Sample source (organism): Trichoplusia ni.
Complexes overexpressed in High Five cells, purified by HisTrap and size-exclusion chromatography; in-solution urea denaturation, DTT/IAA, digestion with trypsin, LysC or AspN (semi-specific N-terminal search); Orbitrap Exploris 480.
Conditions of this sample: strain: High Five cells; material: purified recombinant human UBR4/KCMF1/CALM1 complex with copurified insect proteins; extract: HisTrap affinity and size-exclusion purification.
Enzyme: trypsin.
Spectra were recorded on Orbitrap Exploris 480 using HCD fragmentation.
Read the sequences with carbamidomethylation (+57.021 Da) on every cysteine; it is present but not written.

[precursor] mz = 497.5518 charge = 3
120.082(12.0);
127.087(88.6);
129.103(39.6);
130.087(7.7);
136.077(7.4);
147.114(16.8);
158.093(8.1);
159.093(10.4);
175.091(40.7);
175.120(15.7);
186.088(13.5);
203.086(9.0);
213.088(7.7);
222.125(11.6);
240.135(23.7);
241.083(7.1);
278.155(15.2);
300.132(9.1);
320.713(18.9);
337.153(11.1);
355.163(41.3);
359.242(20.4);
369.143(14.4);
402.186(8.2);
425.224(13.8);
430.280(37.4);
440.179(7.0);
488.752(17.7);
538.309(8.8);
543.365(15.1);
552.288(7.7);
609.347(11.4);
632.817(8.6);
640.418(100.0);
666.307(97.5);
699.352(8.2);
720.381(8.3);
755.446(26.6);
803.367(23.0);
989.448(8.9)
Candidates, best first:
* AMNANWHPSCFR [90%]
Modified residues: only the fixed ones
Molecular formula: C64H91N21O17S2
Calculated monoisotopic mass: 1489.6343 Da
Precursor mass error: -0.5 ppm
Share of listed intensity explained: 28%
Bond coverage: 5 of 11
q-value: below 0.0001
Protein: LIM domain-containing protein (LOC113496330, A0A7E5VSH9)
Identified fragments: 120.082 -> imm. F, 158.093 -> y1-NH3, 159.093 -> imm. W, 175.091 -> a2, 175.120 -> y1, 203.086 -> b2, 300.132 -> NAN internal, 402.186 -> y6++, 666.307 -> y5, 803.367 -> y6, 989.448 -> y7